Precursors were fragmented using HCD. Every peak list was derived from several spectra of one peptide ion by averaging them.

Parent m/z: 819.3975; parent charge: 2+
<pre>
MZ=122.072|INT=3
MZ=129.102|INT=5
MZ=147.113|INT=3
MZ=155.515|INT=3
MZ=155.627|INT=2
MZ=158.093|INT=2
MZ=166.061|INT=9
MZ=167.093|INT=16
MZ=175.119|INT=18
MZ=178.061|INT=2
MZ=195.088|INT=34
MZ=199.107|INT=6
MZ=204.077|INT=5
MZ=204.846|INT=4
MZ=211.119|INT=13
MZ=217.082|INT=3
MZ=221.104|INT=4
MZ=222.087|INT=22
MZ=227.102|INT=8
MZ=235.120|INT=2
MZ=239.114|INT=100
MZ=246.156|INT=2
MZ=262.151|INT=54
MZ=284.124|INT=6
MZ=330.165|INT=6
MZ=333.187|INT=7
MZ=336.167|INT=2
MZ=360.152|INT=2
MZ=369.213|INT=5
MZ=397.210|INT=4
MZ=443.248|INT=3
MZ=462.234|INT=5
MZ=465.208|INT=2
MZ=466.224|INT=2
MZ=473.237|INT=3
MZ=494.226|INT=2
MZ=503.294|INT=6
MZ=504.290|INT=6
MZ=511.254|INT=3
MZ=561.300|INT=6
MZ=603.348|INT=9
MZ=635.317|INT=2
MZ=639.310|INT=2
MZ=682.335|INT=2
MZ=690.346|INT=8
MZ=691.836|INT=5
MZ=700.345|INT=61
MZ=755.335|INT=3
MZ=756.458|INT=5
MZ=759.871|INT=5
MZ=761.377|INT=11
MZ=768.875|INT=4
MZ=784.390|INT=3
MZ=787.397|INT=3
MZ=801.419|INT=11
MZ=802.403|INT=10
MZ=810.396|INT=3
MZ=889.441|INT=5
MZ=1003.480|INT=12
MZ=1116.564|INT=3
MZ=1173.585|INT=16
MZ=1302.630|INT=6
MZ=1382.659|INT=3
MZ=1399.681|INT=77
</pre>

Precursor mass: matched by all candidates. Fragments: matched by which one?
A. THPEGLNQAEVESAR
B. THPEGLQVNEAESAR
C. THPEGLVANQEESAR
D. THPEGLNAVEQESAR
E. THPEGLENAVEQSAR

Answer: A
The b and y ion matches total 19 for A, 15 for B, 15 for C, 16 for D and 14 for E.

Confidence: high
Fragment annotation:
175.119  y1 +R
246.156  y2 +A
333.187  y3 +S
462.234  y4 +E
561.300  y5 +V
690.346  y6 +E
761.377  y7 +A
889.441  y8 +Q
1003.480  y9 +N
1116.564  y10 +L
1173.585  y11 +G
1302.630  y12 +E
1399.681  y13 +P
700.345  y13++
768.875  y14++ +H
239.114  b2 +TH
336.167  b3 +P
465.208  b4 +E
635.317  b6 +GL
158.093  y1-NH3
1382.659  y13-NH3
691.836  y13-NH3++
759.871  y14-H2O++
221.104  b2-H2O
466.224  b9-NH3++
211.119  a2
810.396  precursor-H2O++
199.107  internal PE-CO
217.082  internal ES
227.102  internal PE
235.120  internal HP
284.124  internal PEG
397.210  internal PEGL
511.254  internal PEGLN
639.310  internal PEGLNQ